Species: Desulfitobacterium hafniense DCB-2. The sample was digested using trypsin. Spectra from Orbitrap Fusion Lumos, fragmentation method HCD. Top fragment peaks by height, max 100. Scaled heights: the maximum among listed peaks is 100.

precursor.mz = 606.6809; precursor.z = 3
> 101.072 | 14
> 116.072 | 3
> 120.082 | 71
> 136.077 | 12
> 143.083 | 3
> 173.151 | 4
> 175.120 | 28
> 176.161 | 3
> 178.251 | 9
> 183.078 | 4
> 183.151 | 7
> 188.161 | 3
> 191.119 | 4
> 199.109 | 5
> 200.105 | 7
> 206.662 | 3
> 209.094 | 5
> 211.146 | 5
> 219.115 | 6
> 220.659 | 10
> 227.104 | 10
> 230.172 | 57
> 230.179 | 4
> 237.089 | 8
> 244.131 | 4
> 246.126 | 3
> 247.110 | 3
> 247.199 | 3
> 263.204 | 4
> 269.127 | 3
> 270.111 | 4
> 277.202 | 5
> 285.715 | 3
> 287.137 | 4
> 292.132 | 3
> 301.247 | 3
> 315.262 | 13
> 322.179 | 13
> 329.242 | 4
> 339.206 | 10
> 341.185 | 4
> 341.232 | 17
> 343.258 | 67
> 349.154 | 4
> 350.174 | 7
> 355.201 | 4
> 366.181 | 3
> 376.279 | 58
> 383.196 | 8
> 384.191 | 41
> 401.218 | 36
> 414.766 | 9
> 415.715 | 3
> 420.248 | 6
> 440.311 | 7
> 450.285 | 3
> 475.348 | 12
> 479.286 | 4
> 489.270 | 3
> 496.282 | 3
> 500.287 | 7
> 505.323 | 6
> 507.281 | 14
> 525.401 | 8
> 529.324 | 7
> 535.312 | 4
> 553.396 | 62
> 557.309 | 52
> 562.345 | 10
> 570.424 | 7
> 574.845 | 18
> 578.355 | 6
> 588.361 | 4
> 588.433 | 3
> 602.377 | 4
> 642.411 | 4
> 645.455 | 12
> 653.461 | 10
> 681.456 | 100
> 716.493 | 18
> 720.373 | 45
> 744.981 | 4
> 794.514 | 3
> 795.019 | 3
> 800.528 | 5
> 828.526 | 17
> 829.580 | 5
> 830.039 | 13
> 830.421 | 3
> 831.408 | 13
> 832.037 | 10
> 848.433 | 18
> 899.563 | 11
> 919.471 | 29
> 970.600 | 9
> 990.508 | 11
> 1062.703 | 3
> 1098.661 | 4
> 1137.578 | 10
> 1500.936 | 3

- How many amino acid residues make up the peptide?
  14 residues in total.

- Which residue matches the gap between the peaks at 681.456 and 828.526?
  The interval measures 147.070 and matches phenylalanine (F), residue mass 147.068.

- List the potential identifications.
  (+229.16)-IPLQFAAQYGVPER
How sure: 99%

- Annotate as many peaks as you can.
  175.120 y1, 401.218 y3, 500.287 y4, 557.309 y5, 720.373 y6, 848.433 y7, 919.471 y8, 990.508 y9, 1137.578 y10, 343.258 b1, 440.311 b2, 553.396 b3, 681.456 b4, 828.526 b5, 899.563 b6, 970.600 b7, 1098.661 b8, 287.137 y2-17, 384.191 y3-17, 830.421 y7-18, 831.408 y7-17, 415.715 y7-18^2, 315.262 a1, 525.401 a3, 653.461 a4, 800.528 a5, 143.083 internal AA, 183.151 internal PL-28, 191.119 internal FA-28, 199.109 internal PE-28, 200.105 internal AQ, 209.094 internal PE-18, 211.146 internal PL, 219.115 internal FA, 227.104 internal PE, 292.132 internal QY, 339.206 internal PLQ, 349.154 internal QYG, 383.196 internal GVPE, 101.072 immonium Q, 120.082 immonium F, 136.077 immonium Y, 230.172 intact tag

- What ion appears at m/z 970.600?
  The identity of the m/z 970.600 peak is b7: the first 7 residues (IPLQFAA), charge 1+.

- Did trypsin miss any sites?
  None were missed.

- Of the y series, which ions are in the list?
  y1, y3, y4, y5, y6, y7, y8, y9 and y10.